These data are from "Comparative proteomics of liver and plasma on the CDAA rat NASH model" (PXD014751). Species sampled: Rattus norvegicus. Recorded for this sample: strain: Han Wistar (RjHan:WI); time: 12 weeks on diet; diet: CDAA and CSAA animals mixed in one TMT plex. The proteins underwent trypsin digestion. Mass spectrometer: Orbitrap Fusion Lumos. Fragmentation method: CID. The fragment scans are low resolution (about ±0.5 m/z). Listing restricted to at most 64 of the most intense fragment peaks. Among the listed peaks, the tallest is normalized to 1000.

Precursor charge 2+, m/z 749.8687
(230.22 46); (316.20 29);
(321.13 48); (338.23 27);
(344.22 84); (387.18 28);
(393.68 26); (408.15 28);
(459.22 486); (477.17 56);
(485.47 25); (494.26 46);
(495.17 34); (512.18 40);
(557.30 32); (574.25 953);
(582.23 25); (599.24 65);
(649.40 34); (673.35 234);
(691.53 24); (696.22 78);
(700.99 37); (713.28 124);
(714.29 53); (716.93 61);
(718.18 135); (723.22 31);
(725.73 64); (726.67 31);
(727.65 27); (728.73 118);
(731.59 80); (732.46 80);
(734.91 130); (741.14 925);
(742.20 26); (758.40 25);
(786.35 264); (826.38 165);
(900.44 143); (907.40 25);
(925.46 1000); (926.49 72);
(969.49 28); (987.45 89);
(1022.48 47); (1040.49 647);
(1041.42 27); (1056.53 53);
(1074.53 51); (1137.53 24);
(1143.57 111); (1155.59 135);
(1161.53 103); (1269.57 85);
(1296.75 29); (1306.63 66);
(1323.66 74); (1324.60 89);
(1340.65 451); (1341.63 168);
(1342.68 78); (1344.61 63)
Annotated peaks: 338.23 (y2 +YR), 512.18 (y4 +SS), 599.24 (y5 +S), 713.28 (y6 +N), 826.38 (y7 +I), 925.46 (y8 +V), 1040.49 (y9 +D), 1155.59 (y10 +D), 344.22 (b1 +[TMT6plex]-N), 459.22 (b2 +D), 574.25 (b3 +D), 673.35 (b4 +V), 786.35 (b5 +I), 900.44 (b6 +N), 987.45 (b7 +S), 1074.53 (b8 +S), 1161.53 (b9 +S), 1324.60 (b10 +Y), 321.13 (y2-17), 408.15 (y3-17), 494.26 (y4-18), 582.23 (y5-17), 696.22 (y6-17), 907.40 (y8-18), 1022.48 (y9-18), 1137.53 (y10-18), 557.30 (b3-17), 969.49 (b7-18), 1056.53 (b8-18), 1143.57 (b9-18), 1306.63 (b10-18), 316.20 (a1), 758.40 (a5), 741.14 (precursor-18^2), 714.29 (y6+i), 926.49 (y8+i), 1041.42 (y9+i)
Plausible peptides:
#1 [TMT6plex]-NDDVINSSSYR (99%)
Mods: a TMT 6/10/11-plex tag on the N-terminus
Formula: C59[13C]4H100N17[15N]O24
Bonds covered: 10 of 10
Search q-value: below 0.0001
Protein: Acyl-coenzyme A synthetase ACSM5, mitochondrial (Acsm5, Q6AYT9)
Protein positions: 470-480
Organism: Rattus norvegicus
Precursor neutral mass: 1497.723 Da